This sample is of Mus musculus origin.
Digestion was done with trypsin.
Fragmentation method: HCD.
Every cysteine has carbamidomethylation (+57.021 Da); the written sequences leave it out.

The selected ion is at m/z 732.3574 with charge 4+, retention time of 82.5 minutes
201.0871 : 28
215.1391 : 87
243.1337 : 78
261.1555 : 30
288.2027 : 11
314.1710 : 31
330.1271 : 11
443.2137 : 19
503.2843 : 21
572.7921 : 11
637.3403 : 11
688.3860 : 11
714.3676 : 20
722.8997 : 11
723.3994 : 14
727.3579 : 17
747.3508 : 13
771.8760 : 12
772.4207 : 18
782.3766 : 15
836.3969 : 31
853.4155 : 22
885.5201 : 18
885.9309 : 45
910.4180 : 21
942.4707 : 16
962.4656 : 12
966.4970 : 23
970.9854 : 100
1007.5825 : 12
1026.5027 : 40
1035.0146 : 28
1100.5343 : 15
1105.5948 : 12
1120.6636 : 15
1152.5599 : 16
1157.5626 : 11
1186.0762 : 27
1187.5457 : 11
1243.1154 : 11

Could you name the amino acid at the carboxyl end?
K = lysine.

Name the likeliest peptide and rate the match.
1) LEAELGNMQGLVEDFKNKYEDEINK [very strong, 99%]

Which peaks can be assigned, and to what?
201.0871	int. EA
215.1391	a2
243.1337	b2
261.1555	y2
314.1710	b3
330.1271	int. EAE
443.2137	b4
503.2843	y4
714.3676	y11²⁺
727.3579	b7
747.3508	y6
771.8760	y12²⁺
836.3969	y13²⁺
885.9309	y14²⁺
910.4180	y7
942.4707	y15²⁺
962.4656	y16-NH3²⁺
970.9854	y16²⁺
1026.5027	y17-NH3²⁺
1035.0146	y17²⁺
1100.5343	y18²⁺
1152.5599	y9
1157.5626	y19²⁺
1186.0762	y20²⁺

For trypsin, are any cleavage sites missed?
Yes: after K16 and K18 (2 in all).

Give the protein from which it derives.
Keratin, type II cytoskeletal 8 (Krt8, P11679), residues 167 to 191.